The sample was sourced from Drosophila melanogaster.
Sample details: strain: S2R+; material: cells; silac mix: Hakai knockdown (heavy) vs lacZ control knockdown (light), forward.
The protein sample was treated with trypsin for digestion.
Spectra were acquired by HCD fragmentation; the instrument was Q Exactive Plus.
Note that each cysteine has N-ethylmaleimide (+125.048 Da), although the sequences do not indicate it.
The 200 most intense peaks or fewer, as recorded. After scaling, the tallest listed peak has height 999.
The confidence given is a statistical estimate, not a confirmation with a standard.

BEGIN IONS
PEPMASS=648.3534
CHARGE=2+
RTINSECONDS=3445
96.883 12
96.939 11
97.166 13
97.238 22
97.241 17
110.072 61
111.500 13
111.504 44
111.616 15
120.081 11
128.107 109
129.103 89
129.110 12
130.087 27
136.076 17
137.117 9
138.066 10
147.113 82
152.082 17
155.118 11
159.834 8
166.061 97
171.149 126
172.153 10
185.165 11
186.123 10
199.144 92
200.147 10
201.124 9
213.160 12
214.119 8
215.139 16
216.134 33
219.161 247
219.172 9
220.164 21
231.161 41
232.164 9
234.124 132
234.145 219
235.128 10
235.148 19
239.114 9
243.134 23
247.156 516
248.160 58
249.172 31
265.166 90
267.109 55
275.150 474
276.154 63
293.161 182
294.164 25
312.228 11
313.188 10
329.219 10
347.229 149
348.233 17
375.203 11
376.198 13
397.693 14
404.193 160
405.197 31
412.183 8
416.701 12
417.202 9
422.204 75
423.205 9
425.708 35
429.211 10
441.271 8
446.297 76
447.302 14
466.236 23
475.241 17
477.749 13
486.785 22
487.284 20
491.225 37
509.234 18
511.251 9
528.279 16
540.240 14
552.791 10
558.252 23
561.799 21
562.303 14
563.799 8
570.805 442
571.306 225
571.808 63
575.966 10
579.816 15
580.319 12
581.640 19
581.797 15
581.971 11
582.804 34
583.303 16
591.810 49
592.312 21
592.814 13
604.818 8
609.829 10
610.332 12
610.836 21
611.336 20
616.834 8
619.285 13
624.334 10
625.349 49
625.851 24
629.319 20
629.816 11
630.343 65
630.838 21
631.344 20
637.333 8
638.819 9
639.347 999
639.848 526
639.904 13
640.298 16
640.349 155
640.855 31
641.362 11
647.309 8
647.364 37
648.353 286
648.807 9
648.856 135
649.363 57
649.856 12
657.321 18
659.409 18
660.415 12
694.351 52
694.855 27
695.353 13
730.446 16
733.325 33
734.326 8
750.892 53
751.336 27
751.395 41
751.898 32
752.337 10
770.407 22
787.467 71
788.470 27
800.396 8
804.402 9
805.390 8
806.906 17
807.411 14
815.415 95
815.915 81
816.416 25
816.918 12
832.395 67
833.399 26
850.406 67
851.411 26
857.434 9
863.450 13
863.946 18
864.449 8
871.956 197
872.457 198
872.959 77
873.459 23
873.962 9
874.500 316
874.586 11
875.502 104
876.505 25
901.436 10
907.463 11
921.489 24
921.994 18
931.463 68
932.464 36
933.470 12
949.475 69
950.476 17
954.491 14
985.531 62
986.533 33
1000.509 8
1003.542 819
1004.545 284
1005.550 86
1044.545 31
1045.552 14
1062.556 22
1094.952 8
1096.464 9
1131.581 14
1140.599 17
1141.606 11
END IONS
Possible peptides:
- (ac)-IHESGANVVLSK - leaning
Precursor neutral mass: 1294.692 Da
Ions assigned:
  110.072 H immonium
  128.107 a1
  129.103 y1-H2O
  129.110 a1 M+1
  130.087 y1-NH3
  147.113 y1
  171.149 internal VV-CO
  172.153 internal VV-CO M+1
  185.165 internal VL-CO
  186.123 internal NV-CO
  199.144 internal VV
  200.147 internal VV M+1
  201.124 internal LS
  213.160 internal VL
  214.119 internal NV
  216.134 y2-H2O
  234.145 y2
  235.148 y2 M+1
  239.114 internal HE-CO
  265.166 a2
  267.109 internal HE
  275.150 b2-H2O
  276.154 b2-H2O M+1
  293.161 b2
  294.164 b2 M+1
  312.228 internal VVL
  313.188 internal NVV
  329.219 y3-H2O
  347.229 y3
  348.233 y3 M+1
  404.193 b3-H2O
  405.197 b3-H2O M+1
  416.701 b8-H2O^2+
  417.202 b8-H2O^2+ M+1
  422.204 b3
  423.205 b3 M+1
  425.708 b8^2+
  446.297 y4
  447.302 y4 M+1
  466.236 b9-H2O^2+
  475.241 b9^2+
  491.225 b4-H2O
  509.234 b4
  561.799 y11-H2O^2+
  562.303 y11-H2O^2+ M+1
  570.805 y11^2+
  571.306 y11^2+ M+1
  571.808 y11^2+ M+2
  619.285 b6-H2O
  639.347 precursor-H2O^2+
  639.848 precursor-H2O^2+ M+1
  640.349 precursor-H2O^2+ M+2
  640.855 precursor-H2O^2+ M+3
  648.353 precursor^2+
  648.856 precursor^2+ M+1
  649.363 precursor^2+ M+2
  659.409 y6
  660.415 y6 M+1
  730.446 y7
  733.325 b7-H2O
  734.326 b7-H2O M+1
  751.336 b7
  752.337 b7 M+1
  787.467 y8
  788.470 y8 M+1
  832.395 b8-H2O
  833.399 b8-H2O M+1
  850.406 b8
  851.411 b8 M+1
  874.500 y9
  875.502 y9 M+1
  876.505 y9 M+2
  931.463 b9-H2O
  932.464 b9-H2O M+1
  933.470 b9-H2O M+2
  949.475 b9
  950.476 b9 M+1
  985.531 y10-H2O
  986.533 y10-H2O M+1
  1003.542 y10
  1004.545 y10 M+1
  1005.550 y10 M+2
  1044.545 b10-H2O
  1045.552 b10-H2O M+1
  1062.556 b10
  1131.581 b11-H2O
  1140.599 y11
  1141.606 y11 M+1